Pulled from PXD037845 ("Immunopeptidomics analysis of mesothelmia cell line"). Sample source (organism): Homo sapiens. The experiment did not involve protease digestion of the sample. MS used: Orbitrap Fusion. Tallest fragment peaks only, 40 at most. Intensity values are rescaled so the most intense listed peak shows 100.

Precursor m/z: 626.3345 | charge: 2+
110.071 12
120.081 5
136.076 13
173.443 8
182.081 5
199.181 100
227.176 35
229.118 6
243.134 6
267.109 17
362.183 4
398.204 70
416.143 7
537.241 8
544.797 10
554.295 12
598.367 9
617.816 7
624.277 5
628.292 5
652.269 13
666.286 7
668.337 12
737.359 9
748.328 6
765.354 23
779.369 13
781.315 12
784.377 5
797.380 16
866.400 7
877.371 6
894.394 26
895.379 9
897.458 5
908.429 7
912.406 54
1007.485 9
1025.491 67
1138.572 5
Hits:
* LIIDENGVHEL	high, 99%
Mods: none
Elemental formula: C55H90N14O19
Calculated monoisotopic mass: 1250.6507 Da
Share of listed intensity explained: 74%
Bonds covered: 7 of 10
From protein: UDP-N-acetylhexosamine pyrophosphorylase (UAP1, Q16222)
Location: 507-517
Neutral mass: 1250.654 Da
Matched peaks: 199.181: a2 | 398.204: y3 | 1025.491: y9 | 912.406: y8 | 227.176: b2 | 894.394: y8-H2O | 267.109: int HE | 797.380: y7 | 779.369: y7-H2O | 110.071: imm(H) | 668.337: y6 | 554.295: y5 | 1007.485: y9-H2O | 895.379: y8-NH3 | 416.143: int DENG | 617.816: precursor-NH3 2+ | 229.118: int ID | 243.134: y2-H2O | 1138.572: y10